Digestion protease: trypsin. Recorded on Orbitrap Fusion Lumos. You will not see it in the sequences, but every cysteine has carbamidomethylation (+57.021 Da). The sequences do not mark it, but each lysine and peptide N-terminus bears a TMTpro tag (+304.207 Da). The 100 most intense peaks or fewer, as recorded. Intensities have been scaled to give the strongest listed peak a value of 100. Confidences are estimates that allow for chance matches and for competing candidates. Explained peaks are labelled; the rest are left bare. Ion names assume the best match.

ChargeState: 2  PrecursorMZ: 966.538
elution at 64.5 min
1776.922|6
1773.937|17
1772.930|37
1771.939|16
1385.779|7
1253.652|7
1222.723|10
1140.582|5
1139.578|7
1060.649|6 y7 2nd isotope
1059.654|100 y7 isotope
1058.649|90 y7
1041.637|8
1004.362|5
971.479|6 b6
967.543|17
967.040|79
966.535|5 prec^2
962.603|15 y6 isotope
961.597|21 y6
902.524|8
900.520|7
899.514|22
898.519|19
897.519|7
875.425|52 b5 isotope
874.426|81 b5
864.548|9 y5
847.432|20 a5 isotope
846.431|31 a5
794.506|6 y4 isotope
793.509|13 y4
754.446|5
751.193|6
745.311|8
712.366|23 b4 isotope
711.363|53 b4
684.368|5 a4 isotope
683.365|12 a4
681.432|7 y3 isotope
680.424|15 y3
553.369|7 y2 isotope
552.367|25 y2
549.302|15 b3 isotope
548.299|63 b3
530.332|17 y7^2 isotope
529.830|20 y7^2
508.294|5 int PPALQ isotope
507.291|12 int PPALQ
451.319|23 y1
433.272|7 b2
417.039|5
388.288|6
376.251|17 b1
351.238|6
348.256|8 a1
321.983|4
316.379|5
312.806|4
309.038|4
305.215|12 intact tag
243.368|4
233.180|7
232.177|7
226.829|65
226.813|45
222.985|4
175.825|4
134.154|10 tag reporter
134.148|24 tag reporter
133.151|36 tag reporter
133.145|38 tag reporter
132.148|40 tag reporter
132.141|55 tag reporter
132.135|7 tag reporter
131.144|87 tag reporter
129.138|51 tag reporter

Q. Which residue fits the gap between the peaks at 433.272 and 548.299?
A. Taking the difference yields 115.027, in agreement with aspartate (D), residue mass 115.027.

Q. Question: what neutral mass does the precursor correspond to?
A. First m/z − 1.00728, then × 2: 1931.061 Da.

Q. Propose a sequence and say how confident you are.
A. AGDYYPPALQTK - 99%

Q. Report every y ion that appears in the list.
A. y1, y2, y3, y4, y5, y6 and y7.